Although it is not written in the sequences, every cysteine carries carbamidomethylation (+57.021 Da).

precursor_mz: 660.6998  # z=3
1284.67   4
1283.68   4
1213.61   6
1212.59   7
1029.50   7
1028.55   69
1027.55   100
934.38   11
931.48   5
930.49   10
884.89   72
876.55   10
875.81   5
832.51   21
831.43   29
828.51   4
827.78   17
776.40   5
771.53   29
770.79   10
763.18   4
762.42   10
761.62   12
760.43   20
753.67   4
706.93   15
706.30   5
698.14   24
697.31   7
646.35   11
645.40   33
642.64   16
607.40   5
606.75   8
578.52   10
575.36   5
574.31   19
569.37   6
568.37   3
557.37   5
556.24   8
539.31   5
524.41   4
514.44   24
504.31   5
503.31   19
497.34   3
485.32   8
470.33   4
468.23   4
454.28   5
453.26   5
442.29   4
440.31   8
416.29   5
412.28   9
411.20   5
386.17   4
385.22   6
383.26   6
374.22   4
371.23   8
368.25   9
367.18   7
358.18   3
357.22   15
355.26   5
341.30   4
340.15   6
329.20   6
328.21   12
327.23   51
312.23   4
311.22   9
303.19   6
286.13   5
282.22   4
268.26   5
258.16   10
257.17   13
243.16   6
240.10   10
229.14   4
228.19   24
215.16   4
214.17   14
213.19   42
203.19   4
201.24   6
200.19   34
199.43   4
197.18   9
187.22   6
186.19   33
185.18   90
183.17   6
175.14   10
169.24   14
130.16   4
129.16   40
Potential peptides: {"LVNLEQAGKPVADAASLQR": "near certain"}
Chemical formula: C85H146N26O28
Calculated mass: 1979.0800 Da
Precursor error: -1.2 ppm
Intensity explained: 56%
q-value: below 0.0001
Precursor neutral mass: 1979.078 Da
Matched peaks: 175.14 -> y1 | 303.19 -> y2 | 416.29 -> y3 | 503.31 -> y4 | 574.31 -> y5 | 645.40 -> y6 | 760.43 -> y7 | 831.43 -> y8 | 930.49 -> y9 | 1027.55 -> y10 | 578.52 -> y11^2+ | 606.75 -> y12^2+ | 1283.68 -> y13 | 642.64 -> y13^2+ | 770.79 -> y15^2+ | 827.78 -> y16^2+ | 884.89 -> y17^2+ | 934.38 -> y18^2+ | 213.19 -> b2 | 327.23 -> b3 | 440.31 -> b4 | 569.37 -> b5 | 286.13 -> y2-17 | 485.32 -> y4-18 | 185.18 -> a2 | 412.28 -> a4 | 514.44 -> y10^2+ or y15^3+ | 504.31 -> y4 isotope | 646.35 -> y6 isotope | 761.62 -> y7 isotope | 931.48 -> y9 isotope | 1028.55 -> y10 isotope | 1284.67 -> y13 isotope

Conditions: Organism of origin: Salmonella phage SPN3US. Sample conditions: material: cells; medium: M9CA medium with glucose. Peptides were produced with trypsin as the protease. Instrument used: Orbitrap Fusion Lumos. Fragment masses are of low resolution, good to about 0.5 m/z.